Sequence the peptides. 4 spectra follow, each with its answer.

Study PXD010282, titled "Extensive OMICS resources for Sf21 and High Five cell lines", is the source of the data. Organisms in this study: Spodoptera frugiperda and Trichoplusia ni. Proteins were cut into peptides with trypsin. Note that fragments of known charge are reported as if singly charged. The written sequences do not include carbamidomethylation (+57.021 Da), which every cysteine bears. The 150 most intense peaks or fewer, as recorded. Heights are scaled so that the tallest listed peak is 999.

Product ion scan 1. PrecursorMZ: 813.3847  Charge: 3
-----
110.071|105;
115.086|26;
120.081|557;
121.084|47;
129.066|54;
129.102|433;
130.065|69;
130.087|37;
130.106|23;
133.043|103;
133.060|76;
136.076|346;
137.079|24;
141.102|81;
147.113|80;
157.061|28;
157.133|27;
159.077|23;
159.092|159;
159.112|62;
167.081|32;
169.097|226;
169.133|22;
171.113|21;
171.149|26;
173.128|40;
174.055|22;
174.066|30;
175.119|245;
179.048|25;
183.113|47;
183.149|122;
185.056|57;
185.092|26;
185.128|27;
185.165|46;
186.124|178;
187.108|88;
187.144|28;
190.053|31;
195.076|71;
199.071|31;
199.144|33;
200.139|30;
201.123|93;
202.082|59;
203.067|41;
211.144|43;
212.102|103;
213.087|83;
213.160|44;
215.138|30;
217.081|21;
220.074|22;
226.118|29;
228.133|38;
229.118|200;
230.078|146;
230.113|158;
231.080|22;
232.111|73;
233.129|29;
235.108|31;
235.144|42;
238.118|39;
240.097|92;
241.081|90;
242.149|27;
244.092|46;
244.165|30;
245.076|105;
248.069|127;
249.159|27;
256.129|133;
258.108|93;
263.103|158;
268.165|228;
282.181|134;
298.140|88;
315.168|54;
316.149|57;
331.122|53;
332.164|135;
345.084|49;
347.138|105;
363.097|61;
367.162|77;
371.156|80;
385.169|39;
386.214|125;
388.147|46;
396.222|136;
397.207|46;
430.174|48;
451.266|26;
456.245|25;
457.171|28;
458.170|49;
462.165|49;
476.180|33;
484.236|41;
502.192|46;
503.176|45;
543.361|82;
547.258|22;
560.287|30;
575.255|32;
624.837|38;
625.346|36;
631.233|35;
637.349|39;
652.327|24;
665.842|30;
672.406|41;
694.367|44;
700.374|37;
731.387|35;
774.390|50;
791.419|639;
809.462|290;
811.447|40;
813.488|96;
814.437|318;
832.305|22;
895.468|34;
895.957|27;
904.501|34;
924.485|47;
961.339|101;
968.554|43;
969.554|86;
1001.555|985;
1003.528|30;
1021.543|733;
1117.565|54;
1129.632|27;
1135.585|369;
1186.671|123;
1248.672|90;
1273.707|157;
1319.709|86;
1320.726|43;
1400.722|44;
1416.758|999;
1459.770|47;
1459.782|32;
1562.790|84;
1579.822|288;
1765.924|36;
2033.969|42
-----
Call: QEFDESNEWSGKPIPGWLYR
Posterior probability: 0.99
Intensity explained: 31%
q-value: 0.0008
Observed mass: 2437.132 Da
Fragment matches: 175.119 (y1), 451.266 (y3), 637.349 (y4), 694.367 (y5), 791.419 (y6), 904.501 (y7), 1001.555 (y8), 1186.671 (y10), 1273.707 (y11), 1459.770 (y12), 2033.969 (y17), 258.108 (b2), 774.390 (y6-NH3), 240.097 (b2-H2O), 241.081 (b2-NH3), 388.147 (b3-NH3), 502.192 (b4-H2O), 503.176 (b4-NH3), 631.233 (b5-H2O), 832.305 (b7-H2O), 230.113 (a2), 268.165 (IPG internal), 331.122 (ESN internal), 430.174 (NEW internal), 120.081 (immonium F), 136.076 (immonium Y), 159.092 (immonium W), 121.084 (immonium F isotope), 137.079 (immonium Y isotope)

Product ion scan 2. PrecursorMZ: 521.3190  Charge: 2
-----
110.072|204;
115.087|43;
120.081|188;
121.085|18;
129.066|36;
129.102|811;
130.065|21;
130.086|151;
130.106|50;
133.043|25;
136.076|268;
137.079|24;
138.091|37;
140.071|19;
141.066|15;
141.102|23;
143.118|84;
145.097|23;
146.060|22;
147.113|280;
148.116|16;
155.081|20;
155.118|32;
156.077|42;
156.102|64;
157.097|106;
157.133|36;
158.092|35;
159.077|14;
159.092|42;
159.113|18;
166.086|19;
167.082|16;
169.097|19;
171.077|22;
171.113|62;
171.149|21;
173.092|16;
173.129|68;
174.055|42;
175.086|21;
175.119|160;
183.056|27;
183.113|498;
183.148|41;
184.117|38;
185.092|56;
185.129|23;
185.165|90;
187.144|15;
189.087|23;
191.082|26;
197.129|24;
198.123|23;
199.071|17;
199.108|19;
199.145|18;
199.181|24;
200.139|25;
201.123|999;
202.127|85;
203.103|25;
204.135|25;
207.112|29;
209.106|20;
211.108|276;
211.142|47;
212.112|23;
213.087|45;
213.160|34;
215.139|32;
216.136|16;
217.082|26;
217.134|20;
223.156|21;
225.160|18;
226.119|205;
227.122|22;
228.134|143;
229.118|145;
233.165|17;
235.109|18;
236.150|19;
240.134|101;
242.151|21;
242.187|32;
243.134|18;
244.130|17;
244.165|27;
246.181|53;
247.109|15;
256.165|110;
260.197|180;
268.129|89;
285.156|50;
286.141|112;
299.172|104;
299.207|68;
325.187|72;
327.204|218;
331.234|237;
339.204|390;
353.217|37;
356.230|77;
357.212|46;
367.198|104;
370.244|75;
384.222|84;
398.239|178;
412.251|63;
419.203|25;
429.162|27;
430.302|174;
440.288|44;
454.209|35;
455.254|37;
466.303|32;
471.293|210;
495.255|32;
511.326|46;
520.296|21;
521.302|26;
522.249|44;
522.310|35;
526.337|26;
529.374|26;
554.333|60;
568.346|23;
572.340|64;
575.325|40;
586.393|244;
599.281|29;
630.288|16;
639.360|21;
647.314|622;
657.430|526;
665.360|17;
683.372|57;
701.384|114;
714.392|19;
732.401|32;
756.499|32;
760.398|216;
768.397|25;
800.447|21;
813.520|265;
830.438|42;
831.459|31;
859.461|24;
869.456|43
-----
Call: EVGVAGVVALK
Posterior probability: 0.99
Intensity explained: 43%
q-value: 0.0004
Observed mass: 1040.623 Da
Fragment matches: 147.113 (y1), 260.197 (y2), 331.234 (y3), 430.302 (y4), 529.374 (y5), 586.393 (y6), 657.430 (y7), 756.499 (y8), 813.520 (y9), 229.118 (b2), 286.141 (b3), 129.102 (y1-H2O), 130.086 (y1-NH3), 242.187 (y2-H2O), 211.108 (b2-H2O), 268.129 (b3-H2O), 367.198 (b4-H2O), 495.255 (b6-H2O), 201.123 (a2), 228.134 (GVA internal), 256.165 (VGV internal), 285.156 (GVAG internal), 327.204 (VGVA internal), 130.106 (y1-H2O isotope), 148.116 (y1 isotope), 202.127 (a2 isotope), 212.112 (b2-H2O isotope)

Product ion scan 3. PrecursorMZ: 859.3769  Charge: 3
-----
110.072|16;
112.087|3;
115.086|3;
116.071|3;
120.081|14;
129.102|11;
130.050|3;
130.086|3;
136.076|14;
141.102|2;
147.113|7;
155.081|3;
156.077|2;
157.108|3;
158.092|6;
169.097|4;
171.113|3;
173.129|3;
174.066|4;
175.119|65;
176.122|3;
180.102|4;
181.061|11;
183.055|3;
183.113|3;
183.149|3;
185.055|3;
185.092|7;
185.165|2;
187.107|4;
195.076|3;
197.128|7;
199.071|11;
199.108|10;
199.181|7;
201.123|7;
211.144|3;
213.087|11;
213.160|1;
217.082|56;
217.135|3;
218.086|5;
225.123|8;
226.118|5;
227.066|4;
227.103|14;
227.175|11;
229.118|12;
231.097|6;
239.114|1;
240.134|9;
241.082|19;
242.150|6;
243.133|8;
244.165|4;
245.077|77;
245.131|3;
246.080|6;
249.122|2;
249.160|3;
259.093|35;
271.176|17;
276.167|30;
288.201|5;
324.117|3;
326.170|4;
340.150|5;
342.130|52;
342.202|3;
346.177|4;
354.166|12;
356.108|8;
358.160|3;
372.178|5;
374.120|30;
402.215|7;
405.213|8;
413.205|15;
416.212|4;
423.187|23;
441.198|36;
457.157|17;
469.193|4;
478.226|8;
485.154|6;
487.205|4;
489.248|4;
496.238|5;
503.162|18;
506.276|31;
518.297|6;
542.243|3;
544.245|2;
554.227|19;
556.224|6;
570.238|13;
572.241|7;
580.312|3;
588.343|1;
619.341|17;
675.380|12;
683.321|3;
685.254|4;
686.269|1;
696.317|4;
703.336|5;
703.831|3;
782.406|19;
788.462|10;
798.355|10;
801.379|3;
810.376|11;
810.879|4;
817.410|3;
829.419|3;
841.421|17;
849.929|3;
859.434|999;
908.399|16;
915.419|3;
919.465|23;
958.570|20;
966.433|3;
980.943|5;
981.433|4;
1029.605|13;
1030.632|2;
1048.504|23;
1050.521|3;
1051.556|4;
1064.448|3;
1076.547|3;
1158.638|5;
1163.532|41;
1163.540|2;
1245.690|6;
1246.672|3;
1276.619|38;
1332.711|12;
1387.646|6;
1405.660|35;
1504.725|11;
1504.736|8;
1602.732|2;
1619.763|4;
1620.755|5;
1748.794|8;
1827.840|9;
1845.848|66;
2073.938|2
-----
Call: DEEELDPEDVELDEHYTLETR
Posterior probability: 0.99
Intensity explained: 40%
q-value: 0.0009
Observed mass: 2575.109 Da
Fragment matches: 175.119 (y1), 276.167 (y2), 405.213 (y3), 518.297 (y4), 619.341 (y5), 782.406 (y6), 919.465 (y7), 1048.504 (y8), 1163.532 (y9), 1276.619 (y10), 1405.660 (y11), 703.336 (y11(2+)), 1504.725 (y12), 1619.763 (y13), 810.376 (y13(2+)), 1748.794 (y14), 1845.848 (y15), 980.943 (y16(2+)), 245.077 (b2), 374.120 (b3), 503.162 (b4), 157.108 (y1-H2O), 158.092 (y1-NH3), 1387.646 (y11-H2O), 1602.732 (y13-NH3), 801.379 (y13-H2O(2+)), 1827.840 (y15-H2O), 227.066 (b2-H2O), 356.108 (b3-H2O), 485.154 (b4-H2O), 217.082 (a2), 185.092 (DP-CO internal), 199.108 (PE-CO internal), 201.123 (LD-CO internal), 213.087 (DP internal), 225.123 (EL-H2O internal), 227.103 (PE internal), 229.118 (LD internal), 231.097 (ET internal), 241.082 (EE-H2O internal), 243.133 (EL internal), 259.093 (EE internal), 324.117 (DPE-H2O internal), 326.170 (LDP internal), 340.150 (ELD-H2O internal), 342.130 (DPE internal), 342.202 (VEL internal), 354.166 (EEL-H2O internal), 358.160 (ELD internal), 372.178 (EEL internal), 441.198 (PEDV internal), 457.157 (DPED internal), 487.205 (EELD internal), 570.238 (PEDVE internal), 683.321 (PEDVEL internal), 110.072 (immonium H), 112.087 (immonium R-NH3), 136.076 (immonium Y), 176.122 (y1 isotope), 218.086 (a2 isotope), 246.080 (b2 isotope), 703.831 (y11(2+) isotope), 810.879 (y13(2+) isotope), 1620.755 (y13 isotope)

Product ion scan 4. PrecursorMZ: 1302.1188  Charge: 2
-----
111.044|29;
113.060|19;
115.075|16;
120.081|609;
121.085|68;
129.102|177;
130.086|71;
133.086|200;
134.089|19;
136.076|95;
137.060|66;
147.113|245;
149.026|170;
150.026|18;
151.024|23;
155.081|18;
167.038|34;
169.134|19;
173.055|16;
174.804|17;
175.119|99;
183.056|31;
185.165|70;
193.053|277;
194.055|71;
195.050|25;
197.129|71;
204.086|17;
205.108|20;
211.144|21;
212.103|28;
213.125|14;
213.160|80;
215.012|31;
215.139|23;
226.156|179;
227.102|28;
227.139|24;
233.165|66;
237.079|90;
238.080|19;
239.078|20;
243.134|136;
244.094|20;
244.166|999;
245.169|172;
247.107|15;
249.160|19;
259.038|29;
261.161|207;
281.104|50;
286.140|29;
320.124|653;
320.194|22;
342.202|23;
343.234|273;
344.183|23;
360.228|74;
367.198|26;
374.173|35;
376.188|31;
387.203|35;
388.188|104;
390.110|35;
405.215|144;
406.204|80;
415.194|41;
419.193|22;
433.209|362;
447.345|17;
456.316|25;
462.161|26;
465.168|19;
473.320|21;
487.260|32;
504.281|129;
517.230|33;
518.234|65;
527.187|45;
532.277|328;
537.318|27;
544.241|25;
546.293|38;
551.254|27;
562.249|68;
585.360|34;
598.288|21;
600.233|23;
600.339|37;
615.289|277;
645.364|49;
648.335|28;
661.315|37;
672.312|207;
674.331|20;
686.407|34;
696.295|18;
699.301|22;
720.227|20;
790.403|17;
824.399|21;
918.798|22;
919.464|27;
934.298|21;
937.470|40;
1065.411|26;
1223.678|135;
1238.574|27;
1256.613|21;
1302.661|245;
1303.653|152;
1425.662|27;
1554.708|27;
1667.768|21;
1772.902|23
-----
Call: GDFLVIEYLEWDNCYTEIVPK
Posterior probability: 0.99
Intensity explained: 60%
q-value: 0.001
Observed mass: 2602.223 Da
Fragment matches: 147.113 (y1), 244.166 (y2), 343.234 (y3), 456.316 (y4), 585.360 (y5), 686.407 (y6), 1238.574 (y10), 173.055 (b2), 320.124 (b3), 433.209 (b4), 532.277 (b5), 645.364 (b6), 937.470 (b8), 129.102 (y1-H2O), 130.086 (y1-NH3), 226.156 (y2-H2O), 227.139 (y2-NH3), 415.194 (b4-H2O), 919.464 (b8-H2O), 405.215 (a4), 504.281 (a5), 169.134 (VP-CO internal), 185.165 (LV-CO internal), 197.129 (VP internal), 213.160 (LV internal), 215.139 (IE-CO internal), 233.165 (FL-CO internal), 243.134 (IE internal), 261.161 (FL internal), 342.202 (VIE internal), 344.183 (TEI internal), 360.228 (FLV internal), 376.188 (DFL internal), 390.110 (DNC internal), 544.241 (LEWD internal), 120.081 (immonium F), 136.076 (immonium Y), 121.085 (immonium F isotope), 245.169 (y2 isotope)